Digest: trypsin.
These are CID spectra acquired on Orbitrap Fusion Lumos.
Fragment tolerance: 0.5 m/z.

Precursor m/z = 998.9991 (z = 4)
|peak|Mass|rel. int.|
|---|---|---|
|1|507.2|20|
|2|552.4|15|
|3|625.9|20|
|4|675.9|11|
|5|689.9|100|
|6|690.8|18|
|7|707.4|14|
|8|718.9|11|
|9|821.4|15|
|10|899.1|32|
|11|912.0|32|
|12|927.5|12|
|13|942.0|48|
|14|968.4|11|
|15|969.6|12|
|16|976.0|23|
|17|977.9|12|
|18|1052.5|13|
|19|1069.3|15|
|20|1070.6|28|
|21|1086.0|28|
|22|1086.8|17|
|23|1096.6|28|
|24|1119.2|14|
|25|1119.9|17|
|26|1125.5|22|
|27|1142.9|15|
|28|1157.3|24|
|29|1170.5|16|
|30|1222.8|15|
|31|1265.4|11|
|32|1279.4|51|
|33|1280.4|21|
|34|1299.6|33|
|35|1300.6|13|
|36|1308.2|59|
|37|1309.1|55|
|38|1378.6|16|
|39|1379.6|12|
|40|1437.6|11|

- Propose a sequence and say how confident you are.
  (+229.16)-FRC(+57.02)PEALFQPSFLGMESC(+57.02)GIHETTFNSIMK(+229.16)
Match confidence: 99%
Other candidates: n/a

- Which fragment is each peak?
  507.2 [y(2)], 552.4 [b(7)++], 625.9 [b(8)++], 689.9 [b(9)++], 707.4 [y(4)], 821.4 [y(5)], 899.1 [b(21)+++], 912.0 [b(13)++], 927.5 [y(14)++], 942.0 [b(22)+++], 968.4 [y(6)], 1069.3 [y(7)], 1070.6 [b(16)++], 1086.0 [y(17)++], 1142.9 [y(18)++], 1170.5 [y(8)], 1222.8 [b(19)++], 1279.4 [b(20)++], 1299.6 [y(9)], 1300.6 [y(9) 13C], 1308.2 [y(21)++], 1378.6 [b(9)], 1379.6 [b(9) 13C]

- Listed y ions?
  y2, y4, y5, y6, y7, y8, y9, y14, y17, y18 and y21.

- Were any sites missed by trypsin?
  1 in total, after R2.